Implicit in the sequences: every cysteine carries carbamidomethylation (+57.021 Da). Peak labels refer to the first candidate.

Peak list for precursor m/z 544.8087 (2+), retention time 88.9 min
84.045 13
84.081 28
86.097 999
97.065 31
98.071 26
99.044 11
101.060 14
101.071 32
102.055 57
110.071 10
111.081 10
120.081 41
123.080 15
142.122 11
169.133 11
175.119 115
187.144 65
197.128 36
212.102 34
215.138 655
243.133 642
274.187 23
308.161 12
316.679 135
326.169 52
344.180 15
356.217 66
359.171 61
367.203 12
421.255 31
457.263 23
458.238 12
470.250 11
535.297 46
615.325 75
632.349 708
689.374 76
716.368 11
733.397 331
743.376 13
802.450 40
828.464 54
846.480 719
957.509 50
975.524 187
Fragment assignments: 175.119 is y1; 274.187 is y2; 421.255 is y3; 535.297 is y4; 632.349 is y5; 316.679 is y5++; 733.397 is y6; 367.203 is y6++; 846.480 is y7; 975.524 is y8; 243.133 is b2; 356.217 is b3; 457.263 is b4; 615.325 is y5-NH3; 716.368 is y6-NH3; 828.464 is y7-H2O; 957.509 is y8-H2O; 215.138 is a2; 212.102 is int. PN; 326.169 is int. ELT-H2O; 344.180 is int. ELT; 359.171 is int. PNF; 458.238 is int. PNFV; 84.045 is imm(E-H2O); 86.097 is imm(L/I); 102.055 is imm(E); 120.081 is imm(F)
Top candidate: IELTPNFVR
Posterior probability: 99%
Elemental formula: C50H81N13O14; Precursor mass error: +0.2 ppm; Cleavages seen: 8 of 8; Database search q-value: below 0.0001; Species: Chlamydomonas reinhardtii; Order taken from the database: none

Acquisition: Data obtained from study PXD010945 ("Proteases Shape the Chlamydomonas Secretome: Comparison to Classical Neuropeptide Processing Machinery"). The analysed material came from Chlamydomonas reinhardtii. Experimental condition: material: soluble secretome of mating gametes; extract: SDS-PAGE gel slice, tryptic digest. Digestion protease: trypsin. The instrument used was Orbitrap Fusion.